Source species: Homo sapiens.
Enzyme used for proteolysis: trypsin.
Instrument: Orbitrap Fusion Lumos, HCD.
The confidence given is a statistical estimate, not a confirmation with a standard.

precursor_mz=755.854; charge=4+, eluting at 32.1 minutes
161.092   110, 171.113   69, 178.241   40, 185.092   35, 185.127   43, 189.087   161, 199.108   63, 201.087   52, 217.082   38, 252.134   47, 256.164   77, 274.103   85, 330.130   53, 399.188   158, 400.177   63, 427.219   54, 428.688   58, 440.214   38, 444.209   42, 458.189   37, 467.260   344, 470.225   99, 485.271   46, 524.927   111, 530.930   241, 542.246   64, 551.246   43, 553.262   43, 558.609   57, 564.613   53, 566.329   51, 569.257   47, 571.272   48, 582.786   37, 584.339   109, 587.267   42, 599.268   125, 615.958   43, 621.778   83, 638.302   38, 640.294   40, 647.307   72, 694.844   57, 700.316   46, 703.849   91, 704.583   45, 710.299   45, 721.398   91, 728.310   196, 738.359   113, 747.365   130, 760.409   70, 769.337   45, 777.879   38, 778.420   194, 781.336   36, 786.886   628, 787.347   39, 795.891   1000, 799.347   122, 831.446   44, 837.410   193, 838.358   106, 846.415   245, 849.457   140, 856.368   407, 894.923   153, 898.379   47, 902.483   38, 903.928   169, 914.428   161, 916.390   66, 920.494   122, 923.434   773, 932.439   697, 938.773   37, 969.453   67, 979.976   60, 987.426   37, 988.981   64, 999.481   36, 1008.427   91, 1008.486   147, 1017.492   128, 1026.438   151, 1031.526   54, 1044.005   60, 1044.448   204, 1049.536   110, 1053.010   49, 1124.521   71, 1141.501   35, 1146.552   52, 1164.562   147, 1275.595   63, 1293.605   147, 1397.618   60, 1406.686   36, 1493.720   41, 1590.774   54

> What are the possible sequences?
* STPTAEAEEAGIGDTPSLEDEAAGHVTQAR[Label:13C(6)15N(4)]	high

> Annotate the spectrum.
[(795.891, "y15++"), (923.434, "y18-H2O++"), (932.439, "y18++"), (786.886, "y15-H2O++"), (467.260, "y4-H2O+"), (846.415, "y16++"), (530.930, "y15+++"), (1044.448, "b11+"), (778.420, "y7+"), (837.410, "y16-H2O++"), (903.928, "y17++"), (189.087, "b2+"), (399.188, "internal PTAE"), (894.923, "y17-H2O++"), (1026.438, "b11-H2O+"), (1164.562, "y11+"), (1293.605, "y12+"), (1008.486, "y20-H2O++"), (849.457, "y8+"), (747.365, "y14++"), (1017.492, "y20++"), (599.268, "internal PTAEAE"), (920.494, "y9+"), (738.359, "y14-H2O++"), (1049.536, "y10+"), (161.092, "a2+"), (584.339, "y5+"), (470.225, "internal PTAEA"), (703.849, "y13++"), (721.398, "y6+"), (274.103, "internal GDT"), (256.164, "y2+"), (647.307, "y12++"), (760.409, "y7-H2O+"), (171.113, "internal GI"), (916.390, "b9+"), (542.246, "internal PSLED"), (988.981, "y19++"), (1275.595, "y12-H2O+"), (199.108, "internal TP"), (1044.005, "y21-H2O++"), (979.976, "y19-H2O++"), (694.844, "y13-H2O++"), (1590.774, "y15+"), (427.219, "internal PSLE"), (1031.526, "y10-H2O+"), (330.130, "internal EAE"), (564.613, "y16+++"), (201.087, "internal AE"), (1146.552, "y11-H2O+"), (566.329, "y5-H2O+"), (1053.010, "y21++"), (898.379, "b9-H2O+"), (569.257, "b6-H2O+"), (485.271, "y4+"), (769.337, "b8-H2O+"), (831.446, "y8-H2O+"), (185.127, "y1+"), (587.267, "b6+"), (1493.720, "y14+"), (640.294, "b7-H2O+"), (787.347, "b8+"), (440.214, "b5-H2O+"), (902.483, "y9-H2O+"), (638.302, "y12-H2O++"), (217.082, "internal DT"), (987.426, "b10+"), (582.786, "y11++"), (1406.686, "y13+"), (185.092, "internal PS")]

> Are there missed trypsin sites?
No missed sites.